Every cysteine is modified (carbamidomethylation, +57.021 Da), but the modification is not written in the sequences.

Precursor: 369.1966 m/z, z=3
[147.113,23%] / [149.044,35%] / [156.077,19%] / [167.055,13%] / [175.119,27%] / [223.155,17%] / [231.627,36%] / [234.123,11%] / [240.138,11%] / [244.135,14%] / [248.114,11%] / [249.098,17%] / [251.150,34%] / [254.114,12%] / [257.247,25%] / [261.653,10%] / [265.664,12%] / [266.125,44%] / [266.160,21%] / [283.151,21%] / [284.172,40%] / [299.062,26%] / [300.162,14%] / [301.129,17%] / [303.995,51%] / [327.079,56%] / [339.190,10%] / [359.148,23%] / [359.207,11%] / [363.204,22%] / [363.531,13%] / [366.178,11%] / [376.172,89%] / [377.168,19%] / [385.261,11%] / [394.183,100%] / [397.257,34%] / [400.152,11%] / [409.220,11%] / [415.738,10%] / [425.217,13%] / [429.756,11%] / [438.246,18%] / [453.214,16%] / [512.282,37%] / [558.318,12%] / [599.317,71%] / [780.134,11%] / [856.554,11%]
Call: HQQLSDLHK [99%]
Modifications: none; Monoisotopic mass: 1104.5676 Da; Mass error: +0.3 ppm; Intensity explained: 47%; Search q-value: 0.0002; Precursor neutral mass: 1104.568 Da
What each peak is: y1 = 147.11; LH-CO internal = 223.16; b2-H2O = 248.11; b2-NH3 = 249.10; LH internal = 251.15; b2 = 266.13; y2-H2O = 266.16; y2 = 284.17; y5^2+ = 300.16; DLH internal = 366.18; b3-H2O = 376.17; b3 = 394.18; y3 = 397.26; y4 = 512.28; y5 = 599.32

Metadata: Material from Bos taurus was analysed. Experimental condition: material: testes parenchyma. Proteins were cut into peptides with trypsin. Mass spectrometer: Q Exactive. Fragmentation method: HCD.